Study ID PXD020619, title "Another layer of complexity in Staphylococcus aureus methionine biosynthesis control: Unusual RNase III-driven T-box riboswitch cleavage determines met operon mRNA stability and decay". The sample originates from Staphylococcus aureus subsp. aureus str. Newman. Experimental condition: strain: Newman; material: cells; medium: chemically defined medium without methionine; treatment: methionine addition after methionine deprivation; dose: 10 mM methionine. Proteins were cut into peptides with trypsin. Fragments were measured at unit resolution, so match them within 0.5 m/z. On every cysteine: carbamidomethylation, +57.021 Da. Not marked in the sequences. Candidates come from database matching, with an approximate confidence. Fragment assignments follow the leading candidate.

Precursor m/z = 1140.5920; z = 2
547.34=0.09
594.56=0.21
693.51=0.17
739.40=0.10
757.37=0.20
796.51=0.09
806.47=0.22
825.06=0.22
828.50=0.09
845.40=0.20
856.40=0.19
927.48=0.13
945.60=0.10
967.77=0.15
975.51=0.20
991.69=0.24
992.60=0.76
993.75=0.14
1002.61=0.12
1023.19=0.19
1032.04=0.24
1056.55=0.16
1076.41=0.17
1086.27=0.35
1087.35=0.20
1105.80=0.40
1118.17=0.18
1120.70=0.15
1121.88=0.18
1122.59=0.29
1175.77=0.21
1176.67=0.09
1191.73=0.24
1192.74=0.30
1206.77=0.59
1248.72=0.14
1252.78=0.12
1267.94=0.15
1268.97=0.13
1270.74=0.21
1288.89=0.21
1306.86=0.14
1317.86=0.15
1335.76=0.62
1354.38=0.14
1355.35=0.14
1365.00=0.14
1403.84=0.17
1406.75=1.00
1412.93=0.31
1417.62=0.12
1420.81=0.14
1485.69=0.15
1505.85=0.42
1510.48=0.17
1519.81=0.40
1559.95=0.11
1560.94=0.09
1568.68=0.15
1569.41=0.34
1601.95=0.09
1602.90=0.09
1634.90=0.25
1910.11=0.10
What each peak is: y5 547.34; y8 +NAL 845.40; y9 +F 992.60; y10 +I 1105.80; y11 +T 1206.77; y12 +E 1335.76; y13 +A 1406.75; y14 +V 1505.85; y15 +E 1634.90; y18 +GSM 1910.11; b10 945.60; b12 +ET 1175.77; y8-NH3 828.50; y9-NH3 975.51; b8-H2O 757.37; b9-H2O 856.40; b10-H2O 927.48; b11-H2O 1056.55; b13-H2O 1270.74; b14-H2O 1417.62; y9 isotope 993.75; b12 isotope 1176.67
Leading candidate: IGTVGSMEVAETIFNALDVVSK (strong, 90%)
Modified residues: none
Monoisotopic mass: 2279.1719 Da
Precursor mass error: -1.1 ppm
Bonds covered: 10 of 21
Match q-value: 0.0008
Source protein: UPF0340 protein NWMN_2018 (NWMN_2018, A6QIV8)
Protein positions: 37-58
Organism: Staphylococcus aureus
Neutral mass: 2279.169 Da
Stretches of unproven order: I1-V4, G5-M7, N15-L17, D18-K22